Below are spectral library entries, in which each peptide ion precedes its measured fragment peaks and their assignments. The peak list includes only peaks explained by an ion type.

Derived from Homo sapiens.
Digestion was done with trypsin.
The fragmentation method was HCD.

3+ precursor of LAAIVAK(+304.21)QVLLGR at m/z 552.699
m=115.087 h=3 internal-AA-28
m=143.081 h=3 internal-AA
m=157.133 h=72 a2
m=158.092 h=4 y1-17
m=171.112 h=3 internal-VA
m=175.119 h=13 y1
m=185.128 h=100 b2
m=185.164 h=7 internal-IV-28
m=213.160 h=8 internal-IV
m=215.114 h=5 y2-17
m=228.134 h=4 internal-QV
m=232.140 h=9 y2
m=256.165 h=68 b3
m=284.197 h=11 internal-AIV
m=305.215 h=11 whole tag
m=328.197 h=5 y3-17
m=341.254 h=13 a4
m=345.224 h=8 y3
m=355.234 h=8 internal-AAIV
m=369.249 h=6 b4
m=441.283 h=3 y4-17
m=458.308 h=30 y4
m=504.349 h=10 internal-AK(+304.21)
m=557.376 h=17 y5
m=559.373 h=19 y7^2+
m=561.369 h=4 internal-K(+304.21)Q
m=586.376 h=3 y8-17^2+
m=594.891 h=41 y8^2+
m=603.418 h=11 internal-VAK(+304.21)
m=632.406 h=8 internal-AK(+304.21)Q
m=635.914 h=2 y9-17^2+
m=644.425 h=50 y9^2+
m=668.409 h=6 y6-17
m=685.434 h=29 y6
m=700.967 h=13 y10^2+
m=716.500 h=2 internal-IVAK(+304.21)
m=731.474 h=7 internal-VAK(+304.21)Q
m=736.485 h=18 y11^2+
m=772.004 h=9 y12^2+
Reliability: near certain, 99%

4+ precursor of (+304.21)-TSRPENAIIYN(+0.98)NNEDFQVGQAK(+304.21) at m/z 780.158
m=112.087 h=8 immonium R-17
m=120.081 h=88 immonium F
m=136.075 h=20 immonium Y
m=285.154 h=8 internal-QVG
m=305.215 h=27 whole tag
m=359.118 h=5 internal-NED
m=451.322 h=85 y1
m=522.359 h=55 y2
m=530.790 h=31 b7^2+
m=587.331 h=80 b8^2+
m=633.385 h=6 y3-17
m=643.873 h=96 b9^2+
m=650.420 h=12 y3
m=654.358 h=23 y9-18^2+
m=690.411 h=12 y4-17
m=707.438 h=100 y4
m=725.404 h=42 b10^2+
m=728.431 h=14 b4-18
m=782.917 h=53 b11^2+
m=806.509 h=29 y5
m=839.941 h=28 b12^2+
m=840.440 h=38 b12^2+ isotope
m=888.446 h=9 b13-17^2+
m=896.959 h=24 b13^2+
m=961.480 h=12 b14^2+
m=1009.982 h=6 b15-18^2+
m=1010.485 h=24 b15-17^2+
m=1018.994 h=54 b15^2+
m=1173.658 h=12 b8
m=1225.609 h=24 b19-18^2+
m=1286.724 h=10 b9
Reliability: very likely, 90%
Runners-up: (+304.21)-TSRPENAIIYNN(+0.98)NEDFQVGQAK(+304.21) (long shot, 5%)

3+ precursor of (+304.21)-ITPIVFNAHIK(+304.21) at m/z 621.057
m=110.071 h=71 immonium H
m=120.081 h=47 immonium F
m=183.150 h=6 internal-PI-28
m=209.103 h=5 internal-AH
m=211.145 h=7 internal-PI
m=223.155 h=10 internal-HI-28
m=251.149 h=6 internal-HI
m=262.119 h=8 internal-FN
m=305.216 h=16 whole tag
m=351.236 h=13 y3^2+
m=361.187 h=6 internal-VFN
m=378.246 h=4 y4-17^2+
m=390.306 h=10 a1
m=418.299 h=24 b1
m=451.321 h=100 y1
m=501.336 h=11 b2-18
m=517.307 h=5 y6^2+
m=519.348 h=50 b2
m=564.405 h=53 y2
m=615.378 h=6 parent-17^3+
m=671.914 h=5 y9^2+
m=701.464 h=30 y3
m=729.483 h=63 b4
m=772.500 h=13 y4
m=828.552 h=50 b5
m=886.549 h=7 y5
m=975.622 h=9 b6
m=1089.659 h=5 b7
m=1160.703 h=18 b8
Reliability: near certain, 99%

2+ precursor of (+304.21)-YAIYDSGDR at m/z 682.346
m=112.087 h=6 immonium R-17
m=136.075 h=11 immonium Y
m=157.108 h=3 y1-18
m=158.092 h=8 y1-17
m=175.119 h=59 y1
m=260.088 h=3 internal-DSG
m=273.119 h=4 y2-17
m=279.098 h=4 internal-YD
m=305.216 h=7 whole tag
m=330.140 h=6 y3-17
m=347.168 h=4 y3
m=366.131 h=2 internal-YDS
m=417.173 h=7 y4-17
m=434.199 h=100 y4
m=440.283 h=6 a1
m=468.279 h=14 b1
m=511.315 h=3 a2
m=532.197 h=3 y5-17
m=539.317 h=19 b2
m=549.226 h=4 y5
m=652.399 h=17 b3
m=695.261 h=3 y6-17
m=815.458 h=4 b4
m=825.373 h=3 y7
m=896.409 h=9 y8
m=930.491 h=15 b5
Reliability: near certain, 99%